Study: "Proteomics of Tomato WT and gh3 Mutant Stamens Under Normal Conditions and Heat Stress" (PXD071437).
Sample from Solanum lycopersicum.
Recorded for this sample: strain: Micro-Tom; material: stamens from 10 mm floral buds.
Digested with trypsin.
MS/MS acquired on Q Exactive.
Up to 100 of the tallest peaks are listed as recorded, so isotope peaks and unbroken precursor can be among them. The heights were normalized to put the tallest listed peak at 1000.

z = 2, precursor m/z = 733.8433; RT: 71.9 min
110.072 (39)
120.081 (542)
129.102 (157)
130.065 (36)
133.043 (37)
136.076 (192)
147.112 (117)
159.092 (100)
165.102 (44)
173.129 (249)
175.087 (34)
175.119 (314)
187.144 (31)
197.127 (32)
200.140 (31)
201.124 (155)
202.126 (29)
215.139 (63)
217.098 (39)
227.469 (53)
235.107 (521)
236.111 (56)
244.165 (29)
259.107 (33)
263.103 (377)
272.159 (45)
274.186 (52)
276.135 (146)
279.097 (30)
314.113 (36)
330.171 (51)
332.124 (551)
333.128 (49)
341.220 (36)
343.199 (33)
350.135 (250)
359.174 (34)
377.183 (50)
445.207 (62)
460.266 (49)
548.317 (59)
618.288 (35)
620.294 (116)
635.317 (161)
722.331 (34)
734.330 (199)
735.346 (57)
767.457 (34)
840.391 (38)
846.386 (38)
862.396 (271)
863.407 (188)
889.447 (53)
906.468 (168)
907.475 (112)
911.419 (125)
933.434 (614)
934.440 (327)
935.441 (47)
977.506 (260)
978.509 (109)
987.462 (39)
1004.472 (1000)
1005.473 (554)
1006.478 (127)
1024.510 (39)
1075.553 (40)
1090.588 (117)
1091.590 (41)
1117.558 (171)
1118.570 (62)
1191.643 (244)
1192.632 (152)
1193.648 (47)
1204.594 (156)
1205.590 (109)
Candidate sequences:
1. DFSIAAQNC[Carbamidomethyl]WVR [0.99]
Mods: carbamidomethylation on C9
Formula: C64H95N19O19S
Calculated mass: 1465.6772 Da
Error: -3.5 ppm
Source protein: Triose-phosphate isomerase (LOC101253902, A0A3Q7GRE0)
Residues the ladder does not order: D1-F2, Q7-N8
Fragment matches:
- 120.081: imm(F)
- 133.043: imm(C(cam))
- 159.092: imm(W)
- 173.129: int SI-CO
- 175.119: y1
- 201.124: int SI
- 202.126: int SI 13C
- 235.107: a2
- 236.111: a2 13C
- 263.103: b2
- 272.159: int SIA
- 274.186: y2
- 332.124: b3-H2O
- 333.128: b3-H2O 13C
- 343.199: int SIAA
- 350.135: b3
- 445.207: b4-H2O
- 460.266: y3
- 620.294: y4
- 862.396: y6
- 933.434: y7
- 934.440: y7 13C
- 935.441: y7 13C2
- 1004.472: y8
- 1005.473: y8 13C
- 1006.478: y8 13C2
- 1117.558: y9
- 1118.570: y9 13C
- 1204.594: y10
- 1205.590: y10 13C